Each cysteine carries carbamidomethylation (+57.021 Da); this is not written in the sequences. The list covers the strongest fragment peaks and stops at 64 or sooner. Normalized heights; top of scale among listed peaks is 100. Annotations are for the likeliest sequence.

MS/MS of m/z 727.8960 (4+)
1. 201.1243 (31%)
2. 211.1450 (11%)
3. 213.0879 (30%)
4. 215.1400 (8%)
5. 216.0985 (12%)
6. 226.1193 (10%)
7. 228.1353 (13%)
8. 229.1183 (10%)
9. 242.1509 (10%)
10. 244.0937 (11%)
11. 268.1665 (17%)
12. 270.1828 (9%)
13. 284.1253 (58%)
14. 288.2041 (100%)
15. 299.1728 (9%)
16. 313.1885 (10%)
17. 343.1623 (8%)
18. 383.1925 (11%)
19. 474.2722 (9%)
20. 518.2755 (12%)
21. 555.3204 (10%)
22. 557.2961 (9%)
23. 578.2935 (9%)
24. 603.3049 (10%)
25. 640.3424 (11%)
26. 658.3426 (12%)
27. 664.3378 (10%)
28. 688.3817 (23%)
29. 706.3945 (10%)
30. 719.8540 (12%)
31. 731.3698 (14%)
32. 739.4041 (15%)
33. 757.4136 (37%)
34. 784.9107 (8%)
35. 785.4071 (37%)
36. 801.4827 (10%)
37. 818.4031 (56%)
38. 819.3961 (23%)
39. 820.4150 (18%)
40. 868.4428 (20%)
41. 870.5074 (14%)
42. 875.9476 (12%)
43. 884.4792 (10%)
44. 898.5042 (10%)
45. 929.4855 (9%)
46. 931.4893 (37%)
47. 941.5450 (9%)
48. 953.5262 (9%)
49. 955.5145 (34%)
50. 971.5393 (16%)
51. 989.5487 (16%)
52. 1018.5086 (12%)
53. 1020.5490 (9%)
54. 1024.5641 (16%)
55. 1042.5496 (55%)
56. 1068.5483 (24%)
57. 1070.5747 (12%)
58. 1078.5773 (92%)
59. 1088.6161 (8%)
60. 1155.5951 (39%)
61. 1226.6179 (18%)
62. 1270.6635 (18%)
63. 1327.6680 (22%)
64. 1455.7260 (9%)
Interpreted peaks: 201.1243 [internal TV], 216.0985 [internal SQ], 228.1353 [internal VQ], 229.1183 [internal DL], 242.1509 [internal LQ], 288.2041 [y2], 299.1728 [internal VQA], 313.1885 [internal QAL], 474.2722 [y4], 557.2961 [b5], 578.2935 [y10^2+], 603.3049 [y5], 658.3426 [b6], 664.3378 [y12^2+], 719.8540 [y13-NH3^2+], 731.3698 [y6], 739.4041 [b7-H2O], 757.4136 [b7], 784.9107 [y14^2+], 818.4031 [y7], 870.5074 [b8], 875.9476 [y16-NH3^2+], 931.4893 [y8], 941.5450 [b9], 989.5487 [b19^2+], 1024.5641 [b10-H2O], 1068.5483 [y9], 1155.5951 [y10], 1226.6179 [y11], 1327.6680 [y12], 1455.7260 [y13]
Peptide candidates:
  LGKEETVLATVQALQTASHLSQEADLR - 0.99
Modifications: none
Calculated monoisotopic mass: 2907.5302 Da
Precursor mass error: +8.5 ppm
Explained intensity: 49%
Bond coverage: 17 of 26
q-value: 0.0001
Protein's organism: Cavia porcellus
Residues the ladder does not order: L1-E5, T10-A13, A24-D25, L26-R27

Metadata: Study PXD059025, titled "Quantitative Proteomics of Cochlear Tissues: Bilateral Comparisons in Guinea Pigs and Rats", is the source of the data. Species listed for the study: Rattus norvegicus and Cavia porcellus. Whole cochlear tissue from healthy guinea pigs and rats was profiled by label-free proteomics to build a cochlear proteome for each species and to compare protein expression between left and right ears. Proteins were separated by SDS-PAGE and gel slices analysed separately; only a subset of gel-slice runs from one animal per species is present here. Sample details: run type: fraction series; material: cochlea (whole tissue); health: healthy; extract: SDS-PAGE in-gel trypsin digest; fraction: gel slice 4. Enzymatic digestion was performed using trypsin. Instrument = Q Exactive; fragmentation = HCD.